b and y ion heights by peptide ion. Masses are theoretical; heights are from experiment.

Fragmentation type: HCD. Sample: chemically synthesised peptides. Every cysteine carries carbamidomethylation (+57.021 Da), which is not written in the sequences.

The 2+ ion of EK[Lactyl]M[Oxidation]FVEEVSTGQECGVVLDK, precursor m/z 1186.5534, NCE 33
147.113 : 0.305 y1;
330.166 : 0.695 b2;
375.224 : 0.416 y3;
474.292 : 1.000 y4;
477.201 : 0.354 b3

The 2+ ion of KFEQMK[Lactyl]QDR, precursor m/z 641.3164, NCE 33
175.119 : 0.300 y1;
276.171 : 0.108 b2;
290.146 : 0.053 y2;
375.184 : 0.006 y5 2+;
405.213 : 0.076 b3;
418.204 : 0.109 y3;
439.213 : 0.008 y6 2+;
533.272 : 0.014 b4;
577.269 : 0.021 y8 2+;
618.321 : 0.225 y4;
664.312 : 0.026 b5;
749.361 : 0.313 y5;
864.428 : 0.028 b6;
877.420 : 0.426 y6;
992.487 : 0.024 b7;
1006.462 : 0.946 y7;
1107.514 : 0.052 b8;
1153.531 : 1.000 y8

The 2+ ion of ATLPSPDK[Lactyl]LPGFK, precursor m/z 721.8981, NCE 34
147.113 : 0.135 y1;
173.092 : 0.141 b2;
286.176 : 0.014 b3;
294.181 : 0.065 y2;
351.203 : 0.066 y3;
383.229 : 0.007 b4;
448.255 : 1.000 y4;
470.261 : 0.005 b5;
487.271 : 0.674 y8 2+;
530.787 : 0.130 y9 2+;
546.800 : 0.016 b10 2+;
561.340 : 0.142 y5;
579.314 : 0.320 y10 2+;
635.856 : 0.042 y11 2+;
761.456 : 0.162 y6;
876.483 : 0.185 y7;
973.535 : 0.731 y8;
1060.567 : 0.281 y9;
1092.594 : 0.021 b10;
1157.620 : 0.594 y10;
1270.704 : 0.016 y11

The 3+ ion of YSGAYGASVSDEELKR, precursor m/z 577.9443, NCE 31
175.119 : 0.842 y1;
251.103 : 0.462 b2;
273.174 : 0.124 y4 2+;
303.214 : 0.009 y2;
308.124 : 0.147 b3;
337.695 : 0.010 y5 2+;
379.161 : 0.188 b4;
416.298 : 0.130 y3;
438.725 : 0.082 y7 2+;
488.259 : 0.158 y8 2+;
531.775 : 0.071 y9 2+;
542.225 : 0.127 b5;
545.341 : 0.026 y4;
567.293 : 0.067 y10 2+;
595.804 : 0.212 y11 2+;
674.383 : 0.104 y5;
677.336 : 0.342 y12 2+;
712.854 : 0.096 y13 2+;
741.365 : 0.545 y14 2+;
784.881 : 0.159 y15 2+;
789.410 : 0.237 y6;
876.442 : 1.000 y7;
975.511 : 0.202 y8;
1062.543 : 0.475 y9;
1133.580 : 0.094 y10;
1190.601 : 0.083 y11;
1568.755 : 0.024 y15

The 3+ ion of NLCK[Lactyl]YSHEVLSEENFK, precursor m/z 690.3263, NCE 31
147.113 : 0.389 y1;
228.134 : 0.821 b2;
294.181 : 0.512 y2;
377.174 : 0.087 y6 2+;
408.224 : 0.205 y3;
537.267 : 0.361 y4;
547.772 : 0.009 y9 2+;
588.281 : 0.077 b4;
602.277 : 0.013 b9 2+;
616.301 : 0.480 y10 2+;
659.817 : 0.227 y11 2+;
666.309 : 0.276 y5;
741.349 : 0.335 y12 2+;
753.341 : 1.000 y6;
841.407 : 0.764 y13 2+;
866.425 : 0.681 y7;
965.494 : 0.304 y8;
1094.536 : 0.308 y9;
1104.478 : 0.008 b8;
1203.546 : 0.009 b9;
1231.595 : 0.175 y10;
1318.627 : 0.159 y11;
1481.691 : 0.114 y12;
1532.705 : 0.026 b12

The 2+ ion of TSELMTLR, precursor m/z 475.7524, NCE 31
175.119 : 0.930 y1;
189.087 : 0.567 b2;
288.203 : 0.310 y2;
318.130 : 0.153 b3;
389.251 : 0.375 y3;
425.229 : 0.042 y7 2+;
520.291 : 0.644 y4;
562.254 : 0.004 b5;
633.375 : 0.814 y5;
762.418 : 1.000 y6;
776.386 : 0.023 b7;
849.450 : 0.389 y7

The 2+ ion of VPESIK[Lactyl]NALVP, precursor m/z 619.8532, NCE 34
116.071 : 1.000 y1;
197.128 : 0.299 b2;
215.139 : 0.214 y2;
363.705 : 0.066 b6 2+;
413.203 : 0.042 b4;
420.727 : 0.155 b7 2+;
456.245 : 0.296 b8 2+;
513.303 : 0.025 y5;
526.287 : 0.092 b5;
726.403 : 0.133 b6;
840.446 : 0.261 b7;
911.483 : 0.514 b8;
1024.567 : 0.214 b9

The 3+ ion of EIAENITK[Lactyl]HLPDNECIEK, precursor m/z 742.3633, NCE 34
147.113 : 0.509 y1;
243.134 : 1.000 b2;
276.155 : 0.716 y2;
314.171 : 0.233 b3;
389.239 : 0.329 y3;
443.214 : 0.061 b4

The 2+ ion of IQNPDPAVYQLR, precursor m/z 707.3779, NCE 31
175.119 : 0.352 y1;
242.150 : 0.953 b2;
288.203 : 0.174 y2;
356.193 : 0.327 b3;
416.262 : 0.053 y3;
423.745 : 0.083 y7 2+;
529.785 : 0.031 y9 2+;
568.273 : 0.035 b5;
579.325 : 0.208 y4;
586.807 : 0.042 y10 2+;
749.430 : 0.066 y6;
835.431 : 0.022 b8;
846.483 : 1.000 y7;
961.510 : 0.051 y8;
1058.563 : 0.566 y9;
1126.553 : 0.037 b10;
1172.606 : 0.334 y10

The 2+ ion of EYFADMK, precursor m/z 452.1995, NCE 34
147.113 : 0.665 y1;
278.153 : 1.000 y2;
293.113 : 0.044 b2;
306.147 : 0.044 y5 2+;
393.180 : 0.354 y3;
464.217 : 0.523 y4;
611.286 : 0.488 y5;
774.349 : 0.025 y6

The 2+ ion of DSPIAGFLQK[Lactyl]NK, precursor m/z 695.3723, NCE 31
147.113 : 0.794 y1;
261.156 : 0.227 y2;
300.119 : 0.225 b3;
413.203 : 0.282 b4;
425.245 : 0.120 y6 2+;
453.756 : 0.016 y7 2+;
461.272 : 0.367 y3;
484.240 : 0.219 b5;
489.274 : 0.085 y8 2+;
589.330 : 0.165 y4;
594.343 : 0.327 y10 2+;
688.330 : 0.018 b7;
702.414 : 0.263 y5;
801.414 : 0.116 b8;
849.483 : 0.245 y6;
906.504 : 0.994 y7;
977.541 : 1.000 y8;
1090.625 : 0.258 y9;
1243.632 : 0.043 b11

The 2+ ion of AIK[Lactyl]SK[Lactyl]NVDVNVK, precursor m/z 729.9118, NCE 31
147.113 : 0.727 y1;
185.128 : 0.303 b2;
246.181 : 0.191 y2;
360.224 : 0.709 y3;
385.245 : 0.521 b3;
459.293 : 0.288 y4;
472.277 : 0.155 b4;
494.277 : 0.073 y8 2+;
500.769 : 0.036 b8 2+;
574.320 : 0.268 y5;
637.851 : 0.596 y10 2+;
673.388 : 0.667 y6;
786.436 : 0.012 b6;
787.431 : 0.309 y7;
885.504 : 0.027 b7;
987.547 : 0.460 y8;
1074.579 : 1.000 y9;
1274.695 : 0.442 y10;
1312.711 : 0.025 b11